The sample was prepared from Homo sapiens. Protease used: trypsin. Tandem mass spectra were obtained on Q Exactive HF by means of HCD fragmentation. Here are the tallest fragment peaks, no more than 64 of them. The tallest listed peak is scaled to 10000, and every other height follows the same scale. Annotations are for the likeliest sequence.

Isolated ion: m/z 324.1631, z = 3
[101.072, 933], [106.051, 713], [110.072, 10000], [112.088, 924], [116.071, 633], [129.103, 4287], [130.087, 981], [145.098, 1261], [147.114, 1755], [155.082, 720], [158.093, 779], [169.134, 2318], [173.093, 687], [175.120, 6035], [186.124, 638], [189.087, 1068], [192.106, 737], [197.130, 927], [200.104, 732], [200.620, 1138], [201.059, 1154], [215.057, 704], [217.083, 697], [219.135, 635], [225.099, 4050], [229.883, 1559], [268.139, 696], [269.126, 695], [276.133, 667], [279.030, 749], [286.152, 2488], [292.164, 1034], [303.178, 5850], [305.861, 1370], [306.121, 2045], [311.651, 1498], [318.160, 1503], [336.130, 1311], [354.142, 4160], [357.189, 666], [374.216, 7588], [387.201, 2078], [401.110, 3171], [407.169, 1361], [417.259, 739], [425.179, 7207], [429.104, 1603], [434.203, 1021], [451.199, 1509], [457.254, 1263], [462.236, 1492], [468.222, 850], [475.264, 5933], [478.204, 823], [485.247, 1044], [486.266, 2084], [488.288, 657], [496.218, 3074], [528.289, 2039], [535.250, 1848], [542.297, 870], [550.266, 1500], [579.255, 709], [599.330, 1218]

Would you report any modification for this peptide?
Modifications to report: none.

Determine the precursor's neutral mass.
Mass (neutral) 969.467 Da, computed as (m/z − 1.00728) × 3.

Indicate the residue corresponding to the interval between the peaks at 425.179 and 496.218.
It works out to 71.039, which fits alanine (A) (residue mass 71.037).

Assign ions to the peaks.
175.120 y1 +R, 303.178 y2 +Q, 374.216 y3 +A, 475.264 y4 +T, 225.099 b2 +HS, 354.142 b3 +E, 425.179 b4 +A, 496.218 b5 +A, 158.093 y1-NH3, 286.152 y2-NH3, 357.189 y3-NH3, 457.254 y4-H2O, 528.289 y5-H2O, 599.330 y6-H2O, 336.130 b3-H2O, 407.169 b4-H2O, 478.204 b5-H2O, 579.255 b6-H2O, 468.222 a5, 318.160 precursor-H2O+++, 145.098 internal AT-CO, 155.082 internal AT-H2O, 173.093 internal AT, 189.087 internal SE-CO, 200.104 internal AQ, 217.083 internal SE, 101.072 Q immonium, 110.072 H immonium, 112.088 R-NH3 immonium

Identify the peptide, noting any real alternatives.
1. HSEAATAQR (very strong)

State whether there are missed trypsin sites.
Zero missed sites.

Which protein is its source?
Heterogeneous nuclear ribonucleoprotein D0 (HNRNPD, Q14103), residues 86 to 94.